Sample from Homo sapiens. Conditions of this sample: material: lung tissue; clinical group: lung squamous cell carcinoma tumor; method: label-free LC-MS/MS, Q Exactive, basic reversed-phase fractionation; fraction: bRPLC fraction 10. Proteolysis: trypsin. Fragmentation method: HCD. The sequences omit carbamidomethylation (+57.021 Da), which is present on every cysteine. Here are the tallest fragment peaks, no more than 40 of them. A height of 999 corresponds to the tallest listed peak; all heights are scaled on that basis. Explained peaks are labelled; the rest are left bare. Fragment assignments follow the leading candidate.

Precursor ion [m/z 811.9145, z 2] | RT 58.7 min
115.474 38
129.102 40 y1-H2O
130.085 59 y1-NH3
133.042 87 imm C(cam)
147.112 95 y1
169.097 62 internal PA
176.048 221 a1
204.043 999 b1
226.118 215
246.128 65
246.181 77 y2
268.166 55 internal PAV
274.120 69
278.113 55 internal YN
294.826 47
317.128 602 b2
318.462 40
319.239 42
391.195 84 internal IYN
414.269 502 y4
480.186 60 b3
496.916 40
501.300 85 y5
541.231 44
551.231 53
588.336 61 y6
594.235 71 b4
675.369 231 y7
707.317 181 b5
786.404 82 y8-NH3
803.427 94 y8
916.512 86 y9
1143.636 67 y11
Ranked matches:
#1 [+43.0058]-CIYNLLQSSSPAVK, confident, 99%
Precursor mass error: +0.6 ppm | Intensity explained: 86% | Protein's organism: Homo sapiens | Observed mass: 1621.814 Da | Residues the ladder does not order: P11-A12